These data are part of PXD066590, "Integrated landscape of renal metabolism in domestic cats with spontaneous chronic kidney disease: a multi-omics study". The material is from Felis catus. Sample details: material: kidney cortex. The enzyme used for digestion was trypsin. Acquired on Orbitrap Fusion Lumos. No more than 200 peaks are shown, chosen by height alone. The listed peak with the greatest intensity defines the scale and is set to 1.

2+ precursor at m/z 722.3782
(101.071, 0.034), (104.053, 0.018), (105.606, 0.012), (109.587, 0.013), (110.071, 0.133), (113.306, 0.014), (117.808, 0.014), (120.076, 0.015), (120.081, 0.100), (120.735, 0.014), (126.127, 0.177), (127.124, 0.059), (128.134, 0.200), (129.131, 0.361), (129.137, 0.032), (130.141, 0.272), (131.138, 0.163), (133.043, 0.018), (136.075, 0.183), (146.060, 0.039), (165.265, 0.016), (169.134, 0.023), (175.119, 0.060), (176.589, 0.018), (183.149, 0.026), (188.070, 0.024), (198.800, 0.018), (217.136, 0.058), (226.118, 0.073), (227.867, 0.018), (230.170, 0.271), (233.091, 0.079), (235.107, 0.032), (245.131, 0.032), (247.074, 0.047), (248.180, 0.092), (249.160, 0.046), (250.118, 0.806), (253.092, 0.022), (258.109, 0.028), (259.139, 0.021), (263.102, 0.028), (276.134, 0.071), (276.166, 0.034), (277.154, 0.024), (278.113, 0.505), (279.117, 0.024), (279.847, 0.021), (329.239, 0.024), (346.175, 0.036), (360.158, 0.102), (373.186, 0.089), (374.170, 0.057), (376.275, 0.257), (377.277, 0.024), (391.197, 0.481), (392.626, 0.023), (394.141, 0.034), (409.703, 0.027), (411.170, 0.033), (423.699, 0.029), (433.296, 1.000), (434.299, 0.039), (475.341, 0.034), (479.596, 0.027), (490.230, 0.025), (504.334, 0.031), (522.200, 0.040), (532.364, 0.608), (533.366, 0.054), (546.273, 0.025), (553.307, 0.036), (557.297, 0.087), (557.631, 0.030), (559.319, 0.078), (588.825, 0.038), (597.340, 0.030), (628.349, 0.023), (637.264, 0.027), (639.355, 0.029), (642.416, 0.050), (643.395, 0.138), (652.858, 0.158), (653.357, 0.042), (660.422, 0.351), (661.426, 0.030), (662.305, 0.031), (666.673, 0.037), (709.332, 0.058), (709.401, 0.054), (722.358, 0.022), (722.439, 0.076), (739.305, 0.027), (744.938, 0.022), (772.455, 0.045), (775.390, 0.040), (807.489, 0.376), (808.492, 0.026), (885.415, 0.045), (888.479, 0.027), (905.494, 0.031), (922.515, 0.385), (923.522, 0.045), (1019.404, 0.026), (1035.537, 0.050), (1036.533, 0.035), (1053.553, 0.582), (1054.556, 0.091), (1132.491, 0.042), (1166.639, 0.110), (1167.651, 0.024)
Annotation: y_1 +K[+229.1629] 376.275, y_2 +G 433.296, y_3 +V 532.364, y_4 +Q 660.422, y_5 +F 807.489, y_6 +D 922.515, y_7 +M 1053.553, y_8 +I 1166.639, b_2 +NY 278.113, b_3 +I 391.197, b_5 +MD 637.264, y_4-18 642.416, y_4-17 643.395, y_6-17 905.494, y_7-18 1035.537, b_3-18 373.186, b_3-17 374.170, a_2 250.118, int. IM-28 217.136, int. DF-28 235.107, int. IM 245.131, int. MD 247.074, int. YI-28 249.160, int. DF 263.102, int. FQ 276.134, int. YI 277.154, int. IMD 360.158, int. MDF 394.141, int. DFQV 490.230, int. MDFQ 522.200, imm. Q 101.071, imm. M 104.053, imm. F 120.081, imm. Y 136.075, cleaved tag 230.170, reporter ion 126.127, reporter ion 127.124, reporter ion 128.134, reporter ion 129.131, reporter ion 129.137, reporter ion 130.141, reporter ion 131.138, b_2 13C 279.117, y_1 13C 377.277, y_2 13C 434.299, y_3 13C 533.366, y_4 13C 661.426, y_5 13C 808.492, y_6 13C 923.522, y_7-18 13C 1036.533, y_7 13C 1054.556, y_8 13C 1167.651
Suggested sequence: NYIMDFQVGK[+229.1629]
Assignment confidence: 99%
Mods: a TMT 6/10/11-plex tag on K10 | Chemical formula: C63[13C]4H103N14[15N]O18S | Theoretical neutral mass: 1442.7431 Da | Mass error: -0.9 ppm | Share of listed intensity explained: 80% | Backbone bonds with an ion: 8 of 9 | Observed mass: 1442.742 Da